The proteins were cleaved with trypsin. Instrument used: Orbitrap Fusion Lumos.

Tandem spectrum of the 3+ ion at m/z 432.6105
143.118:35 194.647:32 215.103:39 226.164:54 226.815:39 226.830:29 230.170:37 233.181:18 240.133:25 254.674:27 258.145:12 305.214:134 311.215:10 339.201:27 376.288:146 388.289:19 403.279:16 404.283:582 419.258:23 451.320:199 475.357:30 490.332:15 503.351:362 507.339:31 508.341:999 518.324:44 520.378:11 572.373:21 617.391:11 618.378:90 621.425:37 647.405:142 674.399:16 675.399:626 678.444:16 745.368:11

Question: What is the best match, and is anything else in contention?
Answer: (+304.21)-VVN(+0.98)GLGK(+304.21) [firm, 99%]

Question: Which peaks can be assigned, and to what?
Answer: 215.103 = internal VN(+0.98), 226.164 = y1 2+, 254.674 = y2 2+, 305.214 = intact tag, 311.215 = y3 2+, 376.288 = a1, 404.283 = b1, 451.320 = y1, 475.357 = a2, 490.332 = y2-H2O, 503.351 = b2, 508.341 = y2, 618.378 = b3, 621.425 = y3, 647.405 = a4, 675.399 = b4, 678.444 = y4

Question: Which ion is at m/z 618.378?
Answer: Ion b3 is the peak at m/z 618.378: the first 3 residues (VVN), charge 1+.

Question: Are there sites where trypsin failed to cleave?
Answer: Count: 0.

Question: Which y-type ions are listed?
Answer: y1, y2, y3 and y4.